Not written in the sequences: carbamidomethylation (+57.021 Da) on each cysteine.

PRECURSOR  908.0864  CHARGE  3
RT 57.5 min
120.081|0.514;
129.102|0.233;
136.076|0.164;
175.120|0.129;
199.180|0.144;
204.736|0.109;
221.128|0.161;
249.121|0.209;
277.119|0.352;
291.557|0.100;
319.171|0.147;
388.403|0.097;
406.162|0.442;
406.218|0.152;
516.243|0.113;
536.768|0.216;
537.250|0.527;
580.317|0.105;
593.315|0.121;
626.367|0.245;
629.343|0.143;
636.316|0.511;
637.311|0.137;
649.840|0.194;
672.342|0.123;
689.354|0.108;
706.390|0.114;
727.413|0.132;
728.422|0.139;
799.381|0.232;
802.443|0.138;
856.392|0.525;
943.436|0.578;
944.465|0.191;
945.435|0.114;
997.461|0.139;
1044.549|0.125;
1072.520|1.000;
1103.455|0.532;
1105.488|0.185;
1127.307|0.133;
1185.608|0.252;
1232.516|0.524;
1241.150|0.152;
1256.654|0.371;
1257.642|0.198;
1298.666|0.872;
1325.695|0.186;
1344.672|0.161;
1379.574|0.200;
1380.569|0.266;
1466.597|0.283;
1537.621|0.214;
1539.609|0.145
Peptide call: RGEIGLTSEEIASFECSGYVMSGSR
Reliability: very strong, 99%
Chemical formula: C113H180N32O42S2
Cleavages seen: 16 of 24
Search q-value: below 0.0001
Protein match: NF-kappa-B-activating protein (NKAP, Q8N5F7)
Taxon: Homo sapiens
Observed mass: 2721.237 Da
Residues the ladder does not order: R1-G5, S8-E10, M21-S22, G23-S24
Peak identities: b(10) at 1072.520; y(9) at 943.436; y(10) at 1103.455; y(5) at 537.250; y(8) at 856.392; y(11) at 1232.516; imm. F at 120.081; y(6) at 636.316; b(12) at 1256.654; int FE at 277.119; y(13) at 1466.597; y(12) M+1 at 1380.569; b(11) at 1185.608; b(6) at 626.367; y(7) at 799.381; b(10)++ at 536.768; y(14) at 1537.621; y(12) at 1379.574; b(13)-H2O at 1325.695; y(20)++ at 1105.488; imm. Y at 136.076; y(3) at 319.171; b(7) at 727.413; y(1) at 175.120; b(13)++ at 672.342; b(11)++ at 593.315

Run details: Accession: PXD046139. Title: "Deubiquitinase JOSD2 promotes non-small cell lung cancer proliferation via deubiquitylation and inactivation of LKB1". The specimen is from Homo sapiens. Experimental condition: material: cell lysate affinity pull-down. Peptides were generated by digestion with trypsin. Fragmentation: HCD; instrument: Q Exactive Plus.